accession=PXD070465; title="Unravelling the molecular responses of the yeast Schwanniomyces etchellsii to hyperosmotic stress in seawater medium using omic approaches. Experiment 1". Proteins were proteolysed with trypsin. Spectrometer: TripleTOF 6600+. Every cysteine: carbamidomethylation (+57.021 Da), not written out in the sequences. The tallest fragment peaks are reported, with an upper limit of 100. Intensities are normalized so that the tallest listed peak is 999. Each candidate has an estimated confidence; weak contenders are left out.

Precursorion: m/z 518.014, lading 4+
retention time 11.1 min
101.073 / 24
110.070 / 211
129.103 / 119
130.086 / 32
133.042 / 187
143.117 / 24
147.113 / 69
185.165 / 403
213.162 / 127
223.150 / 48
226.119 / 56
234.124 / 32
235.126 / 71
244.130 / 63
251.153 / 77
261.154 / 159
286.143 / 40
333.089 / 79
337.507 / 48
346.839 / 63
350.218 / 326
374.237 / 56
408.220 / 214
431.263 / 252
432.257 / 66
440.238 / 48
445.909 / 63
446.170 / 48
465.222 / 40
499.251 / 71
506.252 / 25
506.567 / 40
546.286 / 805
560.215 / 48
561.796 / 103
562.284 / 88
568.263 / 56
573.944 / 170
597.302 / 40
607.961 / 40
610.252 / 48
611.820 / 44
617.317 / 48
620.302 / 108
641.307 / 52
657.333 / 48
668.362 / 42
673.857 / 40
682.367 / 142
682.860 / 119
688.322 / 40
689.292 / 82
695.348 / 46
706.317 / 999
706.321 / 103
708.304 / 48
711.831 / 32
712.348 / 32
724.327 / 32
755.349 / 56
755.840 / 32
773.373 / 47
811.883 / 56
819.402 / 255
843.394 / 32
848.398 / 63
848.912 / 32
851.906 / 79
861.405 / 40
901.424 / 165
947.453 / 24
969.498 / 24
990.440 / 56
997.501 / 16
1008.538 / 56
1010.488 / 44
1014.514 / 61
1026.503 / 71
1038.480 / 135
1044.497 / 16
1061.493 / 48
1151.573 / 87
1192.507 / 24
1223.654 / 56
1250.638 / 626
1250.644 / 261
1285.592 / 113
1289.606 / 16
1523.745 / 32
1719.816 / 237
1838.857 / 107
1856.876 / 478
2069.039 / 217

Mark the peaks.
y1 +K = 147.113 | y2 +N = 261.154 | y3 +L = 374.237 | y4 +G = 431.263 | y5 +D = 546.286 | y6 +C = 706.317 | y7 +L = 819.402 | y8 +Q = 947.453 | y9 +N = 1061.493 | y11 +SH = 1285.592 | y12^2 +H = 711.831 | y13^2 +S = 755.349 | y14^2 +L = 811.883 | y15 +P = 1719.816 | y15^3 = 573.944 | y16 +H = 1856.876 | y17^3 +L = 657.333 | b2 +VL = 213.162 | b3 +H = 350.218 | b9 = 1008.538 | b10^2 +N = 561.796 | b11 +Q = 1250.638 | b12^2 +L = 682.367 | b13 +C = 1523.745 | b15^2 +DG = 848.398 | y1-18 = 129.103 | y1-17 = 130.086 | y2-17 = 244.130 | y6-17 = 689.292 | y8-18^2 = 465.222 | y9-17 = 1044.497 | y15-17^2 = 851.906 | y16-18 = 1838.857 | b11-17^2 = 617.317 | b12-17^2 = 673.857 | a2 = 185.165 | precursor = 2069.039 | int(LCDG) = 446.170 | imm(H) = 110.070 | imm(C(cam)) = 133.042

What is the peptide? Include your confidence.
* VLHPLSHSHNQLCDGLNK: 99%

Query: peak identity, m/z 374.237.
The ion y3 accounts for m/z 374.237: the last 3 residues (LNK), charge 1+.

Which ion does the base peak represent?
m/z 706.317 is due to y6, that is, the last 6 residues (CDGLNK), charge 1+.

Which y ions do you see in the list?
y1, y2, y3, y4, y5, y6, y7, y8, y9, y11, y12, y13, y14, y15, y16 and y17.